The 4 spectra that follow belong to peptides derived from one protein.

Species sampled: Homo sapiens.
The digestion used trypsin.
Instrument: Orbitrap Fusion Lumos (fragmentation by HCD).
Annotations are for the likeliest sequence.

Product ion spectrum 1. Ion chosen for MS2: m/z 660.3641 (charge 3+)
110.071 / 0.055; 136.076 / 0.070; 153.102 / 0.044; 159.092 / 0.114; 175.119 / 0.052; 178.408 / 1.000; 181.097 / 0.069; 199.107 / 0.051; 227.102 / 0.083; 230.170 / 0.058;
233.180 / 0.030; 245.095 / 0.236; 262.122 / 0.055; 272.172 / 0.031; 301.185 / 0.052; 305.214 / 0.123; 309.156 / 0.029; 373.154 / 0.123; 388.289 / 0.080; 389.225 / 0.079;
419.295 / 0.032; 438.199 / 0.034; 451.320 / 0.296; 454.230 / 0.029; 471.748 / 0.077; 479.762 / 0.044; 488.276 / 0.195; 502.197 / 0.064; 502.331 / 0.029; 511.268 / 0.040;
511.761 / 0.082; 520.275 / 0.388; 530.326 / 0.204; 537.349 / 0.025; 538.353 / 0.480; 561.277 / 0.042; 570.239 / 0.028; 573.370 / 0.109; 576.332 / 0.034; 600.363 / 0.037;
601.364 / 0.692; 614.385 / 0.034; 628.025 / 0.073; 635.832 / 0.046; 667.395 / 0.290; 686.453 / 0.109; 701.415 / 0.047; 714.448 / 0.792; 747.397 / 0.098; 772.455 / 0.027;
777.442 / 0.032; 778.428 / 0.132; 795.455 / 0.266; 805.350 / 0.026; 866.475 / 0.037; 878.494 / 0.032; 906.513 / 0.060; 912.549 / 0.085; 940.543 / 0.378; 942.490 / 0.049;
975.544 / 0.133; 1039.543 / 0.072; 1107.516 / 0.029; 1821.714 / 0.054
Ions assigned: [(451.32, "y_1+"), (538.35, "y_2+"), (667.40, "y_3+"), (795.46, "y_4+"), (942.49, "y_5+"), (471.75, "y_5++"), (1039.54, "y_6+"), (520.28, "y_6++"), (530.33, "b_2+"), (601.36, "b_3+"), (714.45, "b_4+"), (940.54, "b_6+"), (777.44, "y_4-H2O+"), (778.43, "y_4-NH3+"), (389.23, "y_4-H2O++"), (878.49, "y_5-CH4SO+"), (975.54, "y_6-CH4SO+"), (488.28, "y_6-CH4SO++"), (511.27, "y_6-H2O++"), (511.76, "y_6-NH3++"), (502.33, "a_2+"), (573.37, "a_3+"), (686.45, "a_4+"), (912.55, "a_6+"), (199.11, "internal PE-CO"), (227.10, "internal PE"), (245.10, "internal PM(ox)"), (373.15, "internal PM(ox)Q"), (502.20, "internal EPM(ox)Q"), (305.21, "intact tag")]
Call: (tmtpro)-PQALPEPM(ox)QESK(tmtpro) (0.99)

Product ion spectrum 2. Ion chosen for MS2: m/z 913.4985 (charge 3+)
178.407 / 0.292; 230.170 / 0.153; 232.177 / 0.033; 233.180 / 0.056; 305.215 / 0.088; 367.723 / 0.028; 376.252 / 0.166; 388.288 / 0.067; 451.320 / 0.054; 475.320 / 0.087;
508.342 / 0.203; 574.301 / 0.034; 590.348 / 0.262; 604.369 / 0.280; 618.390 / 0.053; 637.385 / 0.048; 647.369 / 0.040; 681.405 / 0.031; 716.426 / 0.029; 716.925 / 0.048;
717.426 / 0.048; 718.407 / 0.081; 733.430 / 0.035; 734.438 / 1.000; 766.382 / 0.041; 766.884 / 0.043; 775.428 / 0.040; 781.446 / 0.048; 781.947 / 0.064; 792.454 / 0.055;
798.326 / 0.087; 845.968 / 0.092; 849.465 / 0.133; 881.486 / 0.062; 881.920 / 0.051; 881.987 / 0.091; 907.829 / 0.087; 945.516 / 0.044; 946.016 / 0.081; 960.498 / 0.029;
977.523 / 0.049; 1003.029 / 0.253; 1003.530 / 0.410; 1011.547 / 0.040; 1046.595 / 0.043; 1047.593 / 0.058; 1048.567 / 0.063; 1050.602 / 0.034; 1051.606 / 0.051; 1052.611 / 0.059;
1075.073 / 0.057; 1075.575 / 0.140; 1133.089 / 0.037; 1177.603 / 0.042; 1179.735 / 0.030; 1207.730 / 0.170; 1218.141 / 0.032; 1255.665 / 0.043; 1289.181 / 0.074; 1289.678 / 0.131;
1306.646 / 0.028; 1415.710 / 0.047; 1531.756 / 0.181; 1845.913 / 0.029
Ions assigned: [(451.32, "y_1+"), (508.34, "y_2+"), (637.39, "y_3+"), (734.44, "y_4+"), (367.72, "y_4++"), (849.47, "y_5+"), (977.52, "y_6+"), (1048.57, "y_7+"), (1177.60, "y_8+"), (1306.65, "y_9+"), (1531.76, "y_12+"), (766.38, "y_12++"), (1075.07, "y_16++"), (376.25, "b_1+"), (475.32, "b_2+"), (590.35, "b_3+"), (647.37, "b_4+"), (718.41, "b_5+"), (775.43, "b_6+"), (1207.73, "b_7+"), (604.37, "b_7++"), (681.41, "b_9++"), (716.93, "b_10++"), (781.45, "b_11++"), (845.97, "b_12++"), (881.49, "b_13++"), (945.52, "b_14++"), (1003.03, "b_15++"), (716.43, "y_4-H2O+"), (960.50, "y_6-NH3+"), (1179.74, "a_7+"), (907.83, "prec-NH3+++"), (618.39, "internal GAGK(tmtpro)"), (305.22, "intact tag"), (717.43, "b_10++ isotope"), (766.88, "y_12++ isotope"), (781.95, "b_11++ isotope"), (881.99, "b_13++ isotope"), (946.02, "b_14++ isotope"), (1003.53, "b_15++ isotope"), (1075.58, "y_16++ isotope")]
Call: (tmtpro)-AVDGAGK(tmtpro)PGAEEAQDPEGK(tmtpro) (0.99)

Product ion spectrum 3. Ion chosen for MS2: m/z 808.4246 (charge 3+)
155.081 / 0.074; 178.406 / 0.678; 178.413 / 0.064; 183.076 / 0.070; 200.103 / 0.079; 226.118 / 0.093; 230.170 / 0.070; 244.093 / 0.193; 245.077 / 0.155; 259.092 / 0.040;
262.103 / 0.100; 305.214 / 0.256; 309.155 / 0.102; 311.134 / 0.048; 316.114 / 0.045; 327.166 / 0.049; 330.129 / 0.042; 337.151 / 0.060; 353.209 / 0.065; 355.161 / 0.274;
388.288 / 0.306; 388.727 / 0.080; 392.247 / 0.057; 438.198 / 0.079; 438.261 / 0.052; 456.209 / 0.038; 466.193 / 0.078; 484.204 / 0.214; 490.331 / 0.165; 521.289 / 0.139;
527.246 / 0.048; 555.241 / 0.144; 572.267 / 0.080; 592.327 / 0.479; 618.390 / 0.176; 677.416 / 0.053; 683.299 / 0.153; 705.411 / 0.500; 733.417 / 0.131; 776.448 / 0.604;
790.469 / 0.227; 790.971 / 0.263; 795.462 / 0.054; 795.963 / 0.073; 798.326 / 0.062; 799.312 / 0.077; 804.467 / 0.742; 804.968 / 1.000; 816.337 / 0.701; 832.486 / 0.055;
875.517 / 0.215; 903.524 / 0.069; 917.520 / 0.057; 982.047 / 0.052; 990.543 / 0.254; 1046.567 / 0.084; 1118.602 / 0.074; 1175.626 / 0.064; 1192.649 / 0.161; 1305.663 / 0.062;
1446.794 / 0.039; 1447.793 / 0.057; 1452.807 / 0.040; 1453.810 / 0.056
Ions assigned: [(262.10, "y_2+"), (816.34, "y_8+"), (1305.66, "y_10+"), (392.25, "b_1+"), (521.29, "b_2+"), (592.33, "b_3+"), (705.41, "b_4+"), (776.45, "b_5+"), (875.52, "b_6+"), (990.54, "b_7+"), (1118.60, "b_9+"), (1175.63, "b_10+"), (804.47, "b_11++"), (244.09, "y_2-H2O+"), (245.08, "y_2-NH3+"), (316.11, "y_3-NH3+"), (798.33, "y_8-H2O+"), (799.31, "y_8-NH3+"), (795.46, "b_11-H2O++"), (677.42, "a_4+"), (155.08, "internal PG"), (200.10, "internal AQ"), (226.12, "internal PGA"), (259.09, "internal EE"), (330.13, "internal AEE"), (355.16, "internal PGAE"), (484.20, "internal PGAEE"), (490.33, "internal GK(tmtpro)"), (555.24, "internal PGAEEA"), (618.39, "internal GAGK(tmtpro)"), (305.21, "intact tag"), (795.96, "b_11-H2O++ isotope"), (804.97, "b_11++ isotope")]
Call: (tmtpro)-SEALAVDGAGK(tmtpro)PGAEEAQD (0.99)

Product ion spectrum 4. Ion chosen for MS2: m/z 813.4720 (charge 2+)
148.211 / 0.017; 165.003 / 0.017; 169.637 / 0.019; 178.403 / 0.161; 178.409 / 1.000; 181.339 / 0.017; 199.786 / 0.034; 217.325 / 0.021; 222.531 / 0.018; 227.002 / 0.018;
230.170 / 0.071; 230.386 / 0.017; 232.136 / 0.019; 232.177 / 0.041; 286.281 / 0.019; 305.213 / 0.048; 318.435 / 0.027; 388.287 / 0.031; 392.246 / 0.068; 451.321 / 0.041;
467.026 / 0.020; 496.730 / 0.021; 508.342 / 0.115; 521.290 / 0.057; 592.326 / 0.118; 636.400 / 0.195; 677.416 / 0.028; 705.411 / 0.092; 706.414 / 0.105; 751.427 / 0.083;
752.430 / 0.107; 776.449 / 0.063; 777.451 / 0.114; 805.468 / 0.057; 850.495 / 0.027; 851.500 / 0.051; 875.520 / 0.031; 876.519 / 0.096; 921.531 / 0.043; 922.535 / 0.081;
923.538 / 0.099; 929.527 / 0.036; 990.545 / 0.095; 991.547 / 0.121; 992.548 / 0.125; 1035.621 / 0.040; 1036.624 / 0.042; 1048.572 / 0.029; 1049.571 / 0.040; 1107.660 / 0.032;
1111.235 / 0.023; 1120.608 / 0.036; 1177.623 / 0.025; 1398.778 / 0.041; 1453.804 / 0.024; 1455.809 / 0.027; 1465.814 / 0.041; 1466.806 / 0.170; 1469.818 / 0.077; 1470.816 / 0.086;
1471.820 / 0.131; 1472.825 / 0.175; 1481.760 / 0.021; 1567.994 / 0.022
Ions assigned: [(451.32, "y_1+"), (508.34, "y_2+"), (636.40, "y_4+"), (751.43, "y_5+"), (850.50, "y_6+"), (921.53, "y_7+"), (392.25, "b_1+"), (521.29, "b_2+"), (592.33, "b_3+"), (705.41, "b_4+"), (776.45, "b_5+"), (875.52, "b_6+"), (990.55, "b_7+"), (677.42, "a_4+"), (305.21, "intact tag")]
Call: (tmtpro)-SEALAVDGAGK(tmtpro) (0.99)

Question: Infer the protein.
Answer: Chromogranin-A (CHGA, P10645).

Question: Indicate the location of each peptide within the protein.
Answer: PQALPEPMQESK (151-162), SEALAVDGAGK (272-282), SEALAVDGAGKPGAEEAQD (272-290), AVDGAGKPGAEEAQDPEGK (276-294).

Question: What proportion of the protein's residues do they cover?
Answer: Of the 457 residues in the protein, the peptides cover 35, or 8%.